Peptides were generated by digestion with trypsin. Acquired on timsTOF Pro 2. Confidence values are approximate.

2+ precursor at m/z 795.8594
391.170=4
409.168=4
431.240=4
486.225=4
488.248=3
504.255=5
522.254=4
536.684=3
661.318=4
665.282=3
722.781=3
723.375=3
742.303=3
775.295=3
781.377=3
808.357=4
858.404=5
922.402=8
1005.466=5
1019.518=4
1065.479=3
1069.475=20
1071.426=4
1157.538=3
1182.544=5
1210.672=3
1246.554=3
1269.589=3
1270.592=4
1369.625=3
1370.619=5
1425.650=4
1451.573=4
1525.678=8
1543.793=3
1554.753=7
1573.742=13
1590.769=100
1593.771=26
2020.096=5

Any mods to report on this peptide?
Yes, the following: oxidation on M8.

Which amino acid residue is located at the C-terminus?
Arginine, R.

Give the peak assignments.
431.240 (y3) | 661.318 (y5) | 808.357 (y6) | 922.402 (y7) | 1069.475 (y8) | 1182.544 (y9) | 1269.589 (y10) | 1370.619 (y11) | 409.168 (b4) | 522.254 (b5) | 858.404 (y7-CH4SO) | 1005.466 (y8-CH4SO) | 504.255 (b5-H2O) | 1270.592 (y10 M+1)

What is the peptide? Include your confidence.
GYTSIFNM[Oxidation]ETQQR, probability 99%

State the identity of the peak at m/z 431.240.
The signal at m/z 431.240 is annotated y3: the last 3 residues (QQR), charge 1+.

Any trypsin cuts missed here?
Missed sites: 0.

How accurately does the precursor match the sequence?
The calculated m/z is 795.8645, so the error is -6.4 ppm.